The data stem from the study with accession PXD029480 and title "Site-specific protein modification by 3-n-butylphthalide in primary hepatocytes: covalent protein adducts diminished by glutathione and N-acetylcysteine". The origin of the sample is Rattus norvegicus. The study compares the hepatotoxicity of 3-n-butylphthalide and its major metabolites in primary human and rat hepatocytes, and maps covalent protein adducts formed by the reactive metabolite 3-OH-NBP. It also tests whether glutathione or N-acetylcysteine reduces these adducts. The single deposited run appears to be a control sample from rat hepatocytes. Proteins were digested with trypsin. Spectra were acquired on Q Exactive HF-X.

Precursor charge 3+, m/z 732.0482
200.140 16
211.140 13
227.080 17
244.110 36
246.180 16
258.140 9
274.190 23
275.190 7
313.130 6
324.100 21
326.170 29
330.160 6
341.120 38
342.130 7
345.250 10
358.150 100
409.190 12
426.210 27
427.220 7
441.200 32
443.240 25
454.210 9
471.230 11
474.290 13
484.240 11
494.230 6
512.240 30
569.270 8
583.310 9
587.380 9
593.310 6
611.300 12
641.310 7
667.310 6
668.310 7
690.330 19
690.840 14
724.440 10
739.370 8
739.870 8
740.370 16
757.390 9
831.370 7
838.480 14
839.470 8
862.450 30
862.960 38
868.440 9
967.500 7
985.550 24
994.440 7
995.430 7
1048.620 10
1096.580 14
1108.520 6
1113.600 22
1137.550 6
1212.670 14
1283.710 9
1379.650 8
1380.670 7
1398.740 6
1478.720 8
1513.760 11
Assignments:
ion	m/z
y2 +VK	246.180
y3 +V	345.250
y4 +E	474.290
y5 +L	587.380
y6 +H	724.440
y7 +N	838.480
y8 +F	985.550
y9 +Q	1113.600
y10 +V	1212.670
y11 +A	1283.710
y12 +D	1398.740
y13 +D	1513.760
y13^2	757.390
y15^2 +PL	862.450
b2 +WG	244.110
b3 +N	358.150
b4 +I	471.230
y9-17	1096.580
y17-17^2	967.500
b3-17	341.120
b4-17	454.210
a3	330.160
a4	443.240
int PLD	326.170
int PLDD	441.200
int PLDDAV	611.300
Proposed sequence: WGNIPLDDAVQFNHLEVVK [0.99]
Elemental formula: C101H152N26O29; Theoretical neutral mass: 2193.1219 Da; Observed mass: 2193.123 Da; Order not fixed by the main ion series: W1-G2, P5-L6, V18-K19